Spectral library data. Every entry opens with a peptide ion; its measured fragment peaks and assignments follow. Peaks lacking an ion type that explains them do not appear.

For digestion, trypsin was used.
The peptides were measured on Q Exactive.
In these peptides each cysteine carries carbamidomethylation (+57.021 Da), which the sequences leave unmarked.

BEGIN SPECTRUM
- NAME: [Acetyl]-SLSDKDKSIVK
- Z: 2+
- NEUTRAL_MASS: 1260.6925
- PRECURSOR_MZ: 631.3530
# mz	Int.	label
1019.573	100	y9
1016.532	14	b9
988.532	25	a9
932.541	25	y8
817.513	12	y7
689.422	18	y6
688.315	47	b6
622.842	11	parent-NH3++
574.390	13	y5
446.295	11	y4
446.186	27	SDKD internal
246.181	42	y2
243.134	22	b2
225.124	60	b2-H2O
END SPECTRUM
Estimated confidence: 99%

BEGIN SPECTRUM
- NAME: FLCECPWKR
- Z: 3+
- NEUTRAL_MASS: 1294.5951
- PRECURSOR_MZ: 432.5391
# mz	Int.	label
1035.452	25	y7
875.419	30	y6
857.402	7	y6-H2O
746.376	62	y5
729.349	7	y5-NH3
586.346	100	y4
569.318	8	y4-NH3
489.291	12	y3
450.110	9	CEC internal
444.170	4	CPW internal
412.233	4	PWK internal
373.693	4	y5++
303.214	9	y2
290.080	16	CE internal
286.187	4	y2-NH3
284.137	9	PW internal
274.121	4	LC internal
262.085	18	CE-CO internal
256.143	6	PW-CO internal
233.164	25	a2
175.119	39	y1
158.092	5	y1-NH3
END SPECTRUM
Estimated confidence: 99%

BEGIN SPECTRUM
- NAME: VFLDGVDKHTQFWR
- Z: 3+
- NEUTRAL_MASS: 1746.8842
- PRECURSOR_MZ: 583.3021
# mz	Int.	label
1117.570	11	y8
1002.521	14	y7
874.424	100	y6
737.374	69	y5
636.324	29	y4
563.259	11	TQFW internal
428.716	10	y6-H2O++
286.137	8	LDG internal
247.144	11	b2
219.149	47	a2
175.119	32	y1
END SPECTRUM
Estimated confidence: 99%

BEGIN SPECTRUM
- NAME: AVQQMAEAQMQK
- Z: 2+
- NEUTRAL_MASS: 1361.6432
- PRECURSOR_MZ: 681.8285
# mz	Int.	label
936.430	37	y8
805.388	100	y7
734.352	29	y6
605.309	44	y5
517.245	16	y4-NH3
406.212	48	y3
332.126	18	MAE internal
299.171	23	b3
275.171	18	y2
272.125	12	AEA internal
260.105	22	QM internal
258.145	22	y2-NH3
257.161	16	y2-H2O
257.124	39	QQ internal
203.085	13	MA internal
201.087	19	AE internal
200.103	14	AQ internal
171.113	50	b2
END SPECTRUM
Estimated confidence: 99%

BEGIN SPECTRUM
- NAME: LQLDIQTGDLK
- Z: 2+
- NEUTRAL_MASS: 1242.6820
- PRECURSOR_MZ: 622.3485
# mz	Int.	label
1113.558	10	y10-NH3
1002.549	100	y9
889.456	33	y8
774.432	36	y7
661.360	11	y6
644.330	12	y6-NH3
643.345	9	y6-H2O
533.297	50	y5
432.243	11	y4
342.204	23	LDI internal
260.197	38	y2
242.150	63	b2
225.123	46	b2-NH3
END SPECTRUM
Estimated confidence: 99%